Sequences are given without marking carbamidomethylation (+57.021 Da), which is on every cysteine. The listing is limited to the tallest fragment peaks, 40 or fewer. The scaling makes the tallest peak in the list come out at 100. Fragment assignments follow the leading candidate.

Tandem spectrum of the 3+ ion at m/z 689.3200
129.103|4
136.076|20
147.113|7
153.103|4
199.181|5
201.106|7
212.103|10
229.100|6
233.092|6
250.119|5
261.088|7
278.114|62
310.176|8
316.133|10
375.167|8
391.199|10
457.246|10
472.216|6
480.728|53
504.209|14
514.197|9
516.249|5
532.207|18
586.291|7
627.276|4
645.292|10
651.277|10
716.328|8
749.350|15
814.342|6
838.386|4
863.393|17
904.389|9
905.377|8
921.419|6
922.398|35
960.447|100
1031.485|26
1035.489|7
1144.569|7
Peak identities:
ion	m/z
y1+	147.113
y2+	310.176
y3+	457.246
y4+	586.291
y5+	749.350
y6+	863.393
y7+	960.447
y7++	480.728
y8+	1031.485
y8++	516.249
y9+	1144.569
y14++	838.386
b2+	278.114
b3+	391.199
b8+	922.398
b9+	1035.489
y1-H2O+	129.103
y7-NH3++	472.216
b2-NH3+	261.088
b8-H2O+	904.389
b8-NH3+	905.377
a2+	250.119
internal PM-CO	201.106
internal PN	212.103
internal PM	229.100
internal PMS	316.133
internal PNY	375.167
internal PNYE	504.209
internal PMSSE	532.207
internal PMSSEI	645.292
internal PNYEF	651.277
internal PNYEFY	814.342
imm. Y	136.076
Call: YNIPMSSEIAPNYEFYK, 90%
Molecular formula: C96H136N20O29S
Precursor mass error: -5.9 ppm
Cleavages seen: 11 of 16
From protein: Forkhead box protein P2 (FOXP2, O15409)
Location: 483-499
Taxon: Homo sapiens

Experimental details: The sample was taken from Homo sapiens. The proteins underwent trypsin digestion. Peptides were fragmented with HCD.